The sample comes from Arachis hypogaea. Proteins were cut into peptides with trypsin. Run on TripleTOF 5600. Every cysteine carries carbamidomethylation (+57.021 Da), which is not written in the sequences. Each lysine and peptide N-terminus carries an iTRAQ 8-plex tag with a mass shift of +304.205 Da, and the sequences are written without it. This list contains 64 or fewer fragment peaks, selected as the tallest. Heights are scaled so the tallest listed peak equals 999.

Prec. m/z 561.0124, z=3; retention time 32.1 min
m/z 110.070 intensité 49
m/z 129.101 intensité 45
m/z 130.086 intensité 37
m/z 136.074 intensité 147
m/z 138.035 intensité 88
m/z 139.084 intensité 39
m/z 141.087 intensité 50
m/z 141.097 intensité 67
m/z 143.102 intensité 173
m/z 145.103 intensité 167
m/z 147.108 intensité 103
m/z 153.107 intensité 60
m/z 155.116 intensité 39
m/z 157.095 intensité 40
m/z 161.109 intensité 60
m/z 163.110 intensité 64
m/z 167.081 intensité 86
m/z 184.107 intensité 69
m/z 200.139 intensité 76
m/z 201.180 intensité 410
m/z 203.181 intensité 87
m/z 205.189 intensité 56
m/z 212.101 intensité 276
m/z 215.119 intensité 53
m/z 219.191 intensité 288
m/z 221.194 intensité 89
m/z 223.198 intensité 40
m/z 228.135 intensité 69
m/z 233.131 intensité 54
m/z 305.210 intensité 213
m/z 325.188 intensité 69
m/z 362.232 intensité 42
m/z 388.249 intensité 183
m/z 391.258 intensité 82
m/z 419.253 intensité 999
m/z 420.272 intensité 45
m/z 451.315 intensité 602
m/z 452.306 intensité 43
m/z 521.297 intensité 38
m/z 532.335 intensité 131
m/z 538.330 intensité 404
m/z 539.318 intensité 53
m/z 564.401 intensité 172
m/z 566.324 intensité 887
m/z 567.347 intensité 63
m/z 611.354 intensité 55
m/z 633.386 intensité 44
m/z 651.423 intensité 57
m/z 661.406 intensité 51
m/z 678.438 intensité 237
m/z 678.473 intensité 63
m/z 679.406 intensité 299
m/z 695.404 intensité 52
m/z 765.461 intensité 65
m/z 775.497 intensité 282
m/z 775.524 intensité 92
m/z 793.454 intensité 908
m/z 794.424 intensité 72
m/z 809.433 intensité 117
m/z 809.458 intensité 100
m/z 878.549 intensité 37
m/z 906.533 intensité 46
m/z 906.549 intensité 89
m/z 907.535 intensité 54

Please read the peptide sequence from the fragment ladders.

Precursor neutral mass is 1680.015 Da (m/z 561.0124, charge state 3+).

From the C-terminus, the y series, with water plus one proton (19.018) as its origin:
y1 451.315: +432.297 = K(+304.21)
y2 564.401: +113.086 = L/I
y3 678.438: +114.037 = N
y4 775.497: +97.059 = P
Last y -> MH+ (whole peptide): 905.53 = unidentified residues

b ladder, starting at 1.007 for a proton, read from the N-terminus:
b1 419.253: +418.246 = N with the terminal +304.21
b2 566.324: +147.071 = F
b3 679.406: +113.082 = L/I
b4 793.454: +114.048 = N
b5 906.533: +113.079 = L/I

The matching peptide is NFLNLPNIK; 1680.018 Da is its calculated mass. Note that the steps do not separate L from I.

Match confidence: 99%
Matched peaks:
- int. PN-CO, 184.107
- int. LN-CO, 200.139
- int. PN, 212.101
- int. LN, 228.135
- intact tag, 305.210
- int. NLP, 325.188
- y4++, 388.249
- a1+, 391.258
- b1+, 419.253
- y1+, 451.315
- a2+, 538.330
- y2+, 564.401
- b2+, 566.324
- a3+, 651.423
- b3-H2O+, 661.406
- y3+, 678.438
- b3+, 679.406
- y4+, 775.497
- b4+, 793.454
- b5+, 906.533